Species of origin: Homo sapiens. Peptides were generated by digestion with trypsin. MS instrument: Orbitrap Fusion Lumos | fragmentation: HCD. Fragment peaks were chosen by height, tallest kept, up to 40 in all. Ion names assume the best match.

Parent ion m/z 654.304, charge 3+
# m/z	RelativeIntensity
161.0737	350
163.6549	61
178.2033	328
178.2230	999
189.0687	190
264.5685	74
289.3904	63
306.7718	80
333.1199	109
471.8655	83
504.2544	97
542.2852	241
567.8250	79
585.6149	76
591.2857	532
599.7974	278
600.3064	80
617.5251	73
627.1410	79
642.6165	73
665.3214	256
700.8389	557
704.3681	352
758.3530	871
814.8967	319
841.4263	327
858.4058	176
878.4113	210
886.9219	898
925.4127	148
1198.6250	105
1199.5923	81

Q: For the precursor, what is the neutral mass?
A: 1959.890 Da, calculated as (m/z − 1.00728) × 3.

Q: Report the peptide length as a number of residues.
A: Its length is 17 residues.

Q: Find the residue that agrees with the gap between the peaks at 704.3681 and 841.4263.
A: The step is 137.0582; histidine (H) has residue mass 137.0589 and matches it.

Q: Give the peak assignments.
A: y4 504.2544 | y5 591.2857 | y6 704.3681 | y7 841.4263 | y8 2+ 542.2852 | y9 2+ 599.7974 | y10 2+ 665.3214 | y11 2+ 700.8389 | y12 2+ 758.3530 | y13 2+ 814.8967 | y14 2+ 858.4058 | y15 2+ 886.9219 | b2 189.0687 | b4 333.1199 | y15-NH3 2+ 878.4113 | a2 161.0737

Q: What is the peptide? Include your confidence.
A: GMGSLDAMDK(+114.04)HLSSQNR - 99%